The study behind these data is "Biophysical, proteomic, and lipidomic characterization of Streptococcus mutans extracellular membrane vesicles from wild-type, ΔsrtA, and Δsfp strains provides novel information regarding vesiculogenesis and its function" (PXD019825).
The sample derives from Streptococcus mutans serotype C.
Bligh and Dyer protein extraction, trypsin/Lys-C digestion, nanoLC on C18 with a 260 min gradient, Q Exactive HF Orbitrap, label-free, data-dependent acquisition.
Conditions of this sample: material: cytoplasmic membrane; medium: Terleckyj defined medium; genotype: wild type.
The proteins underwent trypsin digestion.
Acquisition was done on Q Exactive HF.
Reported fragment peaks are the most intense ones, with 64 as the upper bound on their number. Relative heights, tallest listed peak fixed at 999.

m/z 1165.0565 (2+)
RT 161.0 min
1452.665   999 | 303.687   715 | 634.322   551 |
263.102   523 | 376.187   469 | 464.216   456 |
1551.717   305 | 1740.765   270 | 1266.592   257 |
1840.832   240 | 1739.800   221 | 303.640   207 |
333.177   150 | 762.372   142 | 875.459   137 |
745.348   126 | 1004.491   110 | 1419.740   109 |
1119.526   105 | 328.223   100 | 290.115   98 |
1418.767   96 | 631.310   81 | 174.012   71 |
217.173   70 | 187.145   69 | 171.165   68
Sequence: FDLLTGMVGEFDELQGIMGEK [99%]
Modifications: none | Elemental formula: C103H161N23O34S2 | Calculated mass: 2328.1018 Da | Share of listed intensity explained: 74% | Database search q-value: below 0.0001 | Measured neutral mass: 2328.098 Da | Residues the ladder does not order: F1-D2, G6-M7, G9-E10, G16-I17, G19-K21
Assignments: y3 (333.177); y4 (464.216); y6 (634.322); y7 (762.372); y8 (875.459); y9 (1004.491); y10 (1119.526); y11 (1266.592); y13 (1452.665); y14 (1551.717); y16 (1739.800); y17 (1840.832); b2 (263.102); b3 (376.187); y7-17 (745.348); internal TGM (290.115); internal LLT (328.223)